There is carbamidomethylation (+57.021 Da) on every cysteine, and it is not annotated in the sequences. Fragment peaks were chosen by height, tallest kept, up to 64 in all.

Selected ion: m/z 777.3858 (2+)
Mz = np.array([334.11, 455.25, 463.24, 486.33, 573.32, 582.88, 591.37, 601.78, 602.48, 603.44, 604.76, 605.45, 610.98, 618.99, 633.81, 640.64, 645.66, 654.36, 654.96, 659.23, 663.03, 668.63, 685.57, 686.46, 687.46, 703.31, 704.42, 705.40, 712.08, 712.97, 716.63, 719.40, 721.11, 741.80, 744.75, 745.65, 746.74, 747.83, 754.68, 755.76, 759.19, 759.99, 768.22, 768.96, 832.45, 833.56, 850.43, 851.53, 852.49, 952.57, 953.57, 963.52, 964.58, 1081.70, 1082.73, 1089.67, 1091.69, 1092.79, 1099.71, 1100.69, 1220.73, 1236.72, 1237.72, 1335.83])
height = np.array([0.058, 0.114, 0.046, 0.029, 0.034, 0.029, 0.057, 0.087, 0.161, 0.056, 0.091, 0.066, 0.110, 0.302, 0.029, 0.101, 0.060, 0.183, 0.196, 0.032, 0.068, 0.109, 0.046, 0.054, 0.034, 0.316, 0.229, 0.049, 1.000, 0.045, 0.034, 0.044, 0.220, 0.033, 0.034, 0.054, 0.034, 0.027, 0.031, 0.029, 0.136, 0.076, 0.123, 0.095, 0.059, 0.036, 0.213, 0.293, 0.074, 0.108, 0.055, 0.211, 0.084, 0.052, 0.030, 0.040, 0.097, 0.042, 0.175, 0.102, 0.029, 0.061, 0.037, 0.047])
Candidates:
1. AFDEKLFTFHADI 0.99
Mods: none
Formula: C74H104N16O21
Mass error: +0.5 ppm
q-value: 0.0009
Precursor neutral mass: 1552.757 Da
Order taken from the database: A1-F2
Annotated peaks:
* 334.11 = b3
* 455.25 = y4
* 463.24 = b4
* 573.32 = b5-18
* 591.37 = b5
* 602.48 = y5
* 603.44 = y5 iso1
* 610.98 = y10^2+
* 618.99 = b10^2+
* 654.36 = b11^2+
* 668.63 = y11^2+
* 686.46 = b6-18
* 703.31 = y6
* 712.08 = b12^2+
* 768.22 = p-18^2+
* 832.45 = y7-18
* 850.43 = y7
* 851.53 = b7
* 852.49 = b7 iso1
* 952.57 = b8
* 953.57 = b8 iso1
* 963.52 = y8
* 964.58 = y8 iso1
* 1081.70 = b9-18
* 1091.69 = y9
* 1092.79 = y9 iso1
* 1099.71 = b9
* 1100.69 = b9 iso1
* 1220.73 = y10
* 1236.72 = b10
* 1237.72 = b10 iso1
* 1335.83 = y11

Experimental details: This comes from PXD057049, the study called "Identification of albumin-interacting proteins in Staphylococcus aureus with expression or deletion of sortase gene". Source organism: Staphylococcus aureus. Sample details: genotype: srtA deletion; treatment: albumin bait; extract: albumin pull-down. Proteins were cut into peptides with trypsin. Setup: LTQ Orbitrap Elite, CID. MS2 resolution: low (0.5 m/z tolerance).